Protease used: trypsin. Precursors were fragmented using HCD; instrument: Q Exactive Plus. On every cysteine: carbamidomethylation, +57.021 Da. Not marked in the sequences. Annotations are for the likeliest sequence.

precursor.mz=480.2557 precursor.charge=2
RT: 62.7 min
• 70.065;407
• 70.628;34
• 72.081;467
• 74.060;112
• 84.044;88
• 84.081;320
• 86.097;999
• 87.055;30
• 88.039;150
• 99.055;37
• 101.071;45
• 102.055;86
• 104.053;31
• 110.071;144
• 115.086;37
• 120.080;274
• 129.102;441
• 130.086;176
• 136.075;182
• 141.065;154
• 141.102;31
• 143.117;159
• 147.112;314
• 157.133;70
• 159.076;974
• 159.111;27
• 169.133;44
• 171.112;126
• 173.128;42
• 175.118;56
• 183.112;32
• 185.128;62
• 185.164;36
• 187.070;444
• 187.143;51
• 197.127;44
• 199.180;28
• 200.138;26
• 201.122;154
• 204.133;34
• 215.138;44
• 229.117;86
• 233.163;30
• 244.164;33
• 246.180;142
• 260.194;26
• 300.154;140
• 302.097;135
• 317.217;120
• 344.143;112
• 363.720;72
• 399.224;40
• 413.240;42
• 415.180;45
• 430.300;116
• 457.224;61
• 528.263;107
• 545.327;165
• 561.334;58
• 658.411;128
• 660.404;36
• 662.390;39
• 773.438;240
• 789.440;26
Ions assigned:
- 147.112: y1 +K
- 246.180: y2 +V
- 317.217: y3 +A
- 430.300: y4 +L
- 545.327: y5 +D
- 658.411: y6 +L
- 773.438: y7 +D
- 187.070: b2 +DA
- 302.097: b3 +D
- 415.180: b4 +L
- 129.102: y1-H2O
- 130.086: y1-NH3
- 88.039: a1
- 159.076: a2
- 143.117: int(AV-CO)
- 157.133: int(LA-CO)
- 171.112: int(AV)
- 185.128: int(LA)
- 201.122: int(DL-CO)
- 229.117: int(DL)
- 300.154: int(ADL)
- 344.143: int(DLD)
- 399.224: int(DLAV)
- 413.240: int(LDLA)
- 457.224: int(DLDL)
- 72.081: imm. V
- 84.081: imm. K-NH3
- 86.097: imm. L/I
Assignment: DADLDLAVK
Confidence: very strong, 99%
Precursor mass error: -0.3 ppm
Cleavages seen: 7 of 8
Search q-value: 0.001
Neutral mass: 958.497 Da